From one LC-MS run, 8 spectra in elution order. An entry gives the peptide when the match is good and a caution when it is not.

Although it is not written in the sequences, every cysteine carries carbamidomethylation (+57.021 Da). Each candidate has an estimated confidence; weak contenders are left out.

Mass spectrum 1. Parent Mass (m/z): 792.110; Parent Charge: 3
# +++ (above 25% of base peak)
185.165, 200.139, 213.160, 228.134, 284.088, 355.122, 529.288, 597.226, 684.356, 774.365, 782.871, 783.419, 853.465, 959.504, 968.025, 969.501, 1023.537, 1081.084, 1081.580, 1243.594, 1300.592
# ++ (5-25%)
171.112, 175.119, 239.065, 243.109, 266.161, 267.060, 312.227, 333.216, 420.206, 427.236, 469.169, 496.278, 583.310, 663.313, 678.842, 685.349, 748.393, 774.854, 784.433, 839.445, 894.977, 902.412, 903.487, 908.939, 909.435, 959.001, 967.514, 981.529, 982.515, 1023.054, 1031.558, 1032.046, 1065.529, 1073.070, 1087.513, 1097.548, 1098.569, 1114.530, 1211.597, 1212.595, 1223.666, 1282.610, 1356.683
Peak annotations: {"175.12": "y1 +R", "529.29": "y4 +PAW", "853.47": "y7 +PNL", "427.24": "y7++", "981.53": "y8 +Q", "1223.67": "y10 +NK", "903.49": "y15++", "967.51": "y16++ +Q", "1031.56": "y17++ +Q", "1081.08": "y18++ +V", "213.16": "b2 +IV", "312.23": "b3 +V", "894.98": "y15-NH3++", "959.00": "y16-NH3++", "185.17": "a2", "959.50": "y16-NH3++ isotope", "1081.58": "y18++ isotope"}
Matches:
1. IVVQQQQNLVNKQPNLPAWR as its M+1 isotope | high, 90%
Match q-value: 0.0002 | Species: Nematostella vectensis

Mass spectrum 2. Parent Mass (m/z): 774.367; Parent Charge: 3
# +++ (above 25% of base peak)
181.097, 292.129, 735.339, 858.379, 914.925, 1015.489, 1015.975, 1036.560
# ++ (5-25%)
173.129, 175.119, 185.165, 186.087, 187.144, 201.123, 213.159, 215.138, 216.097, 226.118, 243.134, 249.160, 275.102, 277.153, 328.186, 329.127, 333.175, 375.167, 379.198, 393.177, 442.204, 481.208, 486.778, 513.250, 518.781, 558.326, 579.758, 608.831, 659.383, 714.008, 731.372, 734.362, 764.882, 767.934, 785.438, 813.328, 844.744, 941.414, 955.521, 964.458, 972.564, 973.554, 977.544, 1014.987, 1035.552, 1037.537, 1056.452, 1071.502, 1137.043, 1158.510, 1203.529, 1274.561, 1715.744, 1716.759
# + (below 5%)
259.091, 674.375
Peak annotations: {"481.21": "y4", "813.33": "y7 +CTA", "941.41": "y8 +K", "1056.45": "y9 +D", "1203.53": "y10 +F", "1274.56": "y11 +A", "1715.74": "y15", "858.38": "y15++", "914.93": "y16++ +L", "964.46": "y17++ +V", "1014.99": "y18++ +T", "292.13": "b2 +YQ", "393.18": "b3 +T", "275.10": "b2-NH3", "375.17": "b3-H2O", "329.13": "internal PAC", "513.25": "internal PACLA", "1015.49": "y18++ isotope", "1716.76": "y15 isotope"}
Matches:
1. YQTVLPACLAFDKCTACSSK as its M+1 isotope | very high, 99%
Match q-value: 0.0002 | Species: Nematostella vectensis

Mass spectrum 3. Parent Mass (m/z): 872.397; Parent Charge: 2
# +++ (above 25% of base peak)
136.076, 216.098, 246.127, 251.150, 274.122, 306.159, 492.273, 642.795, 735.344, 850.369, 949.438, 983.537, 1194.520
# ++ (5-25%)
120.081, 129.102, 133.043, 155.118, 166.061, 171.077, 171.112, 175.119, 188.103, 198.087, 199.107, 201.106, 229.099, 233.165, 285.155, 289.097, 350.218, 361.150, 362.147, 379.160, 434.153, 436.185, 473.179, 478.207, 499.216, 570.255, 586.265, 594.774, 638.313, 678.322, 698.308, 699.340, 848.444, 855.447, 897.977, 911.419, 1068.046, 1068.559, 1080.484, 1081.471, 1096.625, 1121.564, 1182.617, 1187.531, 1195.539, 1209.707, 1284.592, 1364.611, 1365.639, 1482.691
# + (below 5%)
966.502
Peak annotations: {"175.12": "y1 +R", "306.16": "y2 +M", "478.21": "y4 +GD", "1081.47": "y10", "1195.54": "y11 +N", "1365.64": "y13 +GL", "216.10": "b2 +NT", "379.16": "b3 +Y", "436.19": "b4 +G", "1080.48": "b10", "198.09": "b2-H2O", "361.15": "b3-H2O", "188.10": "a2", "285.16": "internal GLN", "136.08": "imm Y"}
Matches:
1. NTYGLNM[Oxidation]VNGSVGDMR | moderate, 75%

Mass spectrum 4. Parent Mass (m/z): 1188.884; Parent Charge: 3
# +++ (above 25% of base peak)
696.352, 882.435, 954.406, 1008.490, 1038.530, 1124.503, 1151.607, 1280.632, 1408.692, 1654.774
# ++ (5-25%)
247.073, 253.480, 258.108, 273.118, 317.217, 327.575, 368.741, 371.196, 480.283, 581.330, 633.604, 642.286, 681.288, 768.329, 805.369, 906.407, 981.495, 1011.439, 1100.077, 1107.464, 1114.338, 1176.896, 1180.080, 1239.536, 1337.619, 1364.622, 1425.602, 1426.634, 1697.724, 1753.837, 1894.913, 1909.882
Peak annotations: {"317.22": "y3 +AVK", "480.28": "y4 +Y", "581.33": "y5 +T", "696.35": "y6 +D", "882.44": "y7 +W", "981.50": "y8 +V", "1038.53": "y9 +G", "1151.61": "y10 +L", "1280.63": "y11 +E", "1408.69": "y12 +Q", "1654.77": "y14 +DM", "1753.84": "y15 +V", "681.29": "b7", "768.33": "b8 +S", "954.41": "b9 +W", "1011.44": "b10 +G", "1124.50": "b11 +I", "1239.54": "b12 +D", "1425.60": "b14 +GE", "1697.72": "b17 +SGQ", "1909.88": "b19 +IV", "1107.46": "b11-NH3", "247.07": "internal DM", "258.11": "internal QE", "273.12": "internal GNT"}
Matches:
1. HAAEGNTSWGIDGESGQIVDMQELGVWDTYAVK as its M+1 isotope | very high, 98%
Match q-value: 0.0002 | Species: Nematostella vectensis

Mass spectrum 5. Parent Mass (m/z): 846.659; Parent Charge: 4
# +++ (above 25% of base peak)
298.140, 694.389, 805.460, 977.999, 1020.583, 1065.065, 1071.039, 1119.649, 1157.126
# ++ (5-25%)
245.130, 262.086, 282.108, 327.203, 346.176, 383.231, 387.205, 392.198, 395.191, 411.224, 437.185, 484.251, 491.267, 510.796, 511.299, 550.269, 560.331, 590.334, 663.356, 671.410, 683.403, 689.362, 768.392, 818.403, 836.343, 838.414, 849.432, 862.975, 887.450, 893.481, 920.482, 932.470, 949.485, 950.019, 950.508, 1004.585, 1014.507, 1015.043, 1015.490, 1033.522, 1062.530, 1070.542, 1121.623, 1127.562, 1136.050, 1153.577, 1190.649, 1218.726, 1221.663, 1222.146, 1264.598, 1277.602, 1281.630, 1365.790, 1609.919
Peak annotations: {"387.21": "y3 +PDR", "484.25": "y4 +P", "694.39": "y6 +PL", "1020.58": "y9 +PTK", "510.80": "y9++", "1119.65": "y10 +V", "560.33": "y10++", "1218.73": "y11 +V", "1365.79": "y12 +F", "683.40": "y12++", "1609.92": "y14 +PF", "805.46": "y14++", "862.98": "y15++ +D", "920.48": "y16++ +D", "978.00": "y17++ +D", "1070.54": "y19++ +GQ", "1136.05": "y20++ +M", "550.27": "b4", "663.36": "b5 +L", "849.43": "b6 +W", "1033.52": "y18-NH3++", "1127.56": "y20-NH3++", "932.47": "b7-H2O", "245.13": "internal PF", "262.09": "internal TC", "327.20": "internal PTK", "392.20": "internal PFF", "437.19": "internal LYC", "491.27": "internal PFFV", "590.33": "internal PFFVV", "511.30": "y9++ isotope", "1071.04": "y19++ isotope"}
Matches:
1. LLYCLWTCMGQDDDPFFVVPTKPLPPDR as its M+3 isotope | high, 95%
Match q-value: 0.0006

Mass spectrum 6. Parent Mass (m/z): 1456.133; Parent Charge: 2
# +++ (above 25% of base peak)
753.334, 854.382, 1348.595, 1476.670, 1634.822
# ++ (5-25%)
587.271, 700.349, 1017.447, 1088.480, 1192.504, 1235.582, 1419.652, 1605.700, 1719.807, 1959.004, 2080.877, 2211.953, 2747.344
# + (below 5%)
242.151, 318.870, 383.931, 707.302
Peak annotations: {"753.33": "y6", "854.38": "y7 +T", "1017.45": "y8 +Y", "1088.48": "y9 +A", "1348.60": "y11 +PY", "1419.65": "y12 +A", "1476.67": "y13 +G", "1605.70": "y14 +E", "587.27": "b5", "700.35": "b6 +L", "1192.50": "b10", "242.15": "internal LQ"}
Matches:
1. TDLQELMDMDLEGAPYAYTPFCSSR as its M+1 isotope | high, 90%
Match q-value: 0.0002

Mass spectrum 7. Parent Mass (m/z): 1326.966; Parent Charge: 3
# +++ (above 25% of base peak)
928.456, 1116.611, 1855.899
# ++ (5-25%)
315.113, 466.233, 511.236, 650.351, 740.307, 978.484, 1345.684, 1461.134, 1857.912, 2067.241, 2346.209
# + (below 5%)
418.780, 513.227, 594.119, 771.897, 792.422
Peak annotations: {"466.23": "y4", "650.35": "y6 +AI", "792.42": "y8 +AA", "1116.61": "y11 +PVQ", "1345.68": "y13 +ND", "1855.90": "y18", "928.46": "y18++", "315.11": "internal PCG", "511.24": "internal PCGPV"}
Matches:
1. SFESADWNSALGNMGALLSAVPCGPVNDPVQAAAITSMK as its M+2 isotope | very low, 35%
2. SFESADWN[Deamidated]SALGNMGALLSAVPCGPVNDPVQAAAITSMK as its M+1 isotope | very low, 10%
3. SFESADWNSALGN[Deamidated]MGALLSAVPCGPVNDPVQAAAITSMK as its M+1 isotope | very low, 10%
The 1 Da shift has two readings: isotope or deamidation.

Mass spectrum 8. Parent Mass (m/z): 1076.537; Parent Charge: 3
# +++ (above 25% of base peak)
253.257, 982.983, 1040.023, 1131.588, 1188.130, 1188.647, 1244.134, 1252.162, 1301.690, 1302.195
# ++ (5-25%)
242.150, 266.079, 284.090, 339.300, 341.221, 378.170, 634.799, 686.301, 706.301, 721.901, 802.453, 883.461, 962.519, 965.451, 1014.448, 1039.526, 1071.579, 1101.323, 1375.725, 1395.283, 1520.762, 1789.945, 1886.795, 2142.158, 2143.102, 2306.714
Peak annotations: {"982.98": "y16++", "1039.53": "y17++ +L", "1131.59": "y19++ +LA", "1188.13": "y20++ +L", "1252.16": "y21++ +Q", "1301.69": "y22++ +V", "965.45": "b9", "242.15": "internal QL", "341.22": "internal VQL", "1040.02": "y17++ isotope", "1302.20": "y22++ isotope"}
Matches:
1. GMSSDFVQLLALCYQNGLRDVENIITNR as its M+1 isotope | low, 60%

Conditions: The sample is from Nematostella vectensis. Eggs dejellied with cysteine; lysis in 8 M urea/ammonium bicarbonate, DTT/iodoacetamide, trypsin digestion, C18 StageTip desalting; nanoUHPLC 180-min gradient on 50 cm PepMap C18, Q Exactive Plus, data-dependent top-15 HCD. The proteins underwent trypsin digestion. For these spectra the fragmentation method was HCD.